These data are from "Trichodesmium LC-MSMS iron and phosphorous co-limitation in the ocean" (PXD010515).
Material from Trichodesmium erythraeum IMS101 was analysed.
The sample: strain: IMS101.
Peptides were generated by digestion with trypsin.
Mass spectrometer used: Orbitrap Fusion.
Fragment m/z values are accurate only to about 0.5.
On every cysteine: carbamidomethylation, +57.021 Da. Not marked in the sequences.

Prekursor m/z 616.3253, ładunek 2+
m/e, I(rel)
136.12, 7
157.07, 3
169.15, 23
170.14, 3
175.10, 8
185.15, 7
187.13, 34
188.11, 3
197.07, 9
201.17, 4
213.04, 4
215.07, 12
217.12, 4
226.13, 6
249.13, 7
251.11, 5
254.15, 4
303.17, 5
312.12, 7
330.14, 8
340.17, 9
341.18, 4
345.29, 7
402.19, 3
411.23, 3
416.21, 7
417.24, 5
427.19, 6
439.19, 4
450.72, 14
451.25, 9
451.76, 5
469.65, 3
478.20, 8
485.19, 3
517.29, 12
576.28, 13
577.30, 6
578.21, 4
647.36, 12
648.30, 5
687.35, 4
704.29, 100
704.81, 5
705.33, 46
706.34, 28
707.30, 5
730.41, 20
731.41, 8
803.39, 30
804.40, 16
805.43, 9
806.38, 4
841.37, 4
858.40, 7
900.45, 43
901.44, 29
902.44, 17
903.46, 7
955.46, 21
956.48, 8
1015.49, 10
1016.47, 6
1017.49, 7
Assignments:
y1 175.10
y3 345.29
y5 517.29
y7 730.41
y8 858.40
y9 955.46
y1-H2O 157.07
y8-NH3 841.37
b4-NH3 485.19
a2 249.13
a6 687.35
y7 iso1 731.41
y9 iso1 956.48
Putative IDs:
1. YLPQNVGDVAR 90%
Modified residues: none | Calculated mass: 1230.6357 Da | Precursor mass error: +0.3 ppm | Explained intensity: 15% | Bond coverage: 6 of 10 | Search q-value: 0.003 | Protein match: prolycopene isomerase (Tery_2192, Q113A2) | Taxon: Trichodesmium erythraeum | Observed mass: 1230.636 Da